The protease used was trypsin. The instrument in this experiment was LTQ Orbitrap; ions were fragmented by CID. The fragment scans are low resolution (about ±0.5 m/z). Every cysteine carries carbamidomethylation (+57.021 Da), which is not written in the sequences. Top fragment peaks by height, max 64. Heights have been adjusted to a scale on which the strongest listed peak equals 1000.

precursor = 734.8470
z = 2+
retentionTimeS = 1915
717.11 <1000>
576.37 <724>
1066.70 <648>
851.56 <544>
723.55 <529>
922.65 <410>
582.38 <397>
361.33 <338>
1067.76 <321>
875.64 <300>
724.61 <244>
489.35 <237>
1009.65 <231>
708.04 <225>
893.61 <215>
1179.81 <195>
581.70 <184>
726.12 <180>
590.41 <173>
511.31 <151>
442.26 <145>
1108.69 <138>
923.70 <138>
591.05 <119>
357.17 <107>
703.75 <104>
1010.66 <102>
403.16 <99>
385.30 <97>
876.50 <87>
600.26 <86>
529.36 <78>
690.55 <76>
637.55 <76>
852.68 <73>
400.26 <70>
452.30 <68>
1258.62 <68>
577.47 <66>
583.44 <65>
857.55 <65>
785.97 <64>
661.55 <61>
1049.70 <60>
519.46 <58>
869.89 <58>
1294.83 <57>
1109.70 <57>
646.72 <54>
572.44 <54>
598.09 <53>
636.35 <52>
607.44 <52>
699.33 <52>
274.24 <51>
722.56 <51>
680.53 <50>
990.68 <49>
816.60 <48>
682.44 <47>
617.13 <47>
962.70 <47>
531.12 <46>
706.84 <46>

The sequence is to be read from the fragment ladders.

At charge 2+, a precursor m/z of 734.8470 gives a neutral mass of 1467.679 Da.

y series from the C-terminal end, starting value H2O + H+ (19.018):
y2 274.24: +255.22 = a gap consistent with R + V
y3 361.33: +87.09 = S
y4 489.35: +128.02 = K/Q
y5 576.37: +87.02 = S
y6 723.55: +147.18 = F
y7 851.56: +128.01 = K/Q
y8 922.65: +71.09 = A
y9 1009.65: +87.00 = S
y10 1066.70: +57.05 = G
y11 1179.81: +113.11 = L/I
From the final y ion to the full peptide (MH+): 288.88 = a gap consistent with C(+57.02) + E

b series, N-terminal residue first, counted from a proton (1.007):
b? 893.61: +892.60 = an unread stretch
b? 1108.69: +215.08 = a gap consistent with K/Q + S, or N + T
b? 1294.83: +186.14 = a gap consistent with W, or A + D, or E + G, or S + V
Last b -> MH+ - H2O (whole peptide): 155.85 = R

b 1294.83 plus y 274.24 differs from the neutral mass plus two protons by 99.38 = V

The steps fix (288.88 Da)LGSA(K/Q)FS(K/Q)SVR, where a mass stands for residues that they leave open. Each L may be isoleucine.

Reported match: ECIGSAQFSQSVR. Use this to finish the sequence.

EC[+57.0215] weighs 289.073, for the gap of 288.88.
Whole peptide: calculated 1467.678 Da, measured 1467.679.

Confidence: 99%
Matched peaks:
y2 +VR: 274.24
y3 +S: 361.33
y4 +Q: 489.35
y5 +S: 576.37
y6 +F: 723.55
y7 +Q: 851.56
y8 +A: 922.65
y9 +S: 1009.65
y10 +G: 1066.70
y11 +I: 1179.81
b8: 893.61
b10 +SQ: 1108.69
b12 +SV: 1294.83
y10-NH3: 1049.70
y11-H2O++: 581.70
b3-H2O: 385.30
b4-H2O: 442.26
b5-H2O: 529.36
b9-H2O: 962.70
a5: 519.46
a6 or y11++: 590.41
p-H2O++: 726.12
y5 isotope: 577.47
y6 isotope: 724.61
y7 isotope: 852.68
y8 isotope: 923.70
y9 isotope: 1010.66
y10 isotope: 1067.76
b10 isotope: 1109.70